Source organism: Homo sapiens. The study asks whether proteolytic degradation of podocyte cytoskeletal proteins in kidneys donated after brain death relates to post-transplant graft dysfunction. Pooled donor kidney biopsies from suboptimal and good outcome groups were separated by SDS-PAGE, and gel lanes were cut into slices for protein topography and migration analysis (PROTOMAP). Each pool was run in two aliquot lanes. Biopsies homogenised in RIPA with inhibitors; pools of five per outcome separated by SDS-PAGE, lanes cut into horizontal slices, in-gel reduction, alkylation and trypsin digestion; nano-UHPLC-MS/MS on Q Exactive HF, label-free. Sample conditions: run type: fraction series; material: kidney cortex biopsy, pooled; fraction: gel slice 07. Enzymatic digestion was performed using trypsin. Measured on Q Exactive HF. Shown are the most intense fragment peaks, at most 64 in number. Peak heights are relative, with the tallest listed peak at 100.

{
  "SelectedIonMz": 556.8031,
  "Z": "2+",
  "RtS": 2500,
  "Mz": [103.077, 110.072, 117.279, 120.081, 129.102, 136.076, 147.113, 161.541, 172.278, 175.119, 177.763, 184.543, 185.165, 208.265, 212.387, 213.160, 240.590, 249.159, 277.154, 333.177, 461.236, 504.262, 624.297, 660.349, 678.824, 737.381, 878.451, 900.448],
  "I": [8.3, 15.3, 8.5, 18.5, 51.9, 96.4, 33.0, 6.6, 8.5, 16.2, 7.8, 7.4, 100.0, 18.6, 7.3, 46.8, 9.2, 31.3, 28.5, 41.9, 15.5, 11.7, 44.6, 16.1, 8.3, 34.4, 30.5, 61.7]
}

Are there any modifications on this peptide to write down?
No, there is none to report.

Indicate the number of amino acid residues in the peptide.
Number of residues: 9.

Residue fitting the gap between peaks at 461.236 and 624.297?
The residue matching the gap of 163.061 is tyrosine (Y), residue mass 163.063.

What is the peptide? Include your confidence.
VLYLYQGEK, probability 99%

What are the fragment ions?
y1-H2O: 129.102
Imm-Y: 136.076
y1: 147.113
a2: 185.165
b2: 213.160
internal LY-CO: 249.159
internal LY: 277.154
y3: 333.177
y4: 461.236
y5: 624.297
y6: 737.381
y7: 900.448

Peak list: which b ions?
b2.

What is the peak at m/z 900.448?
m/z 900.448: y7, the last 7 residues (YLYQGEK), charge 1+.

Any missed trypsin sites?
Zero missed sites.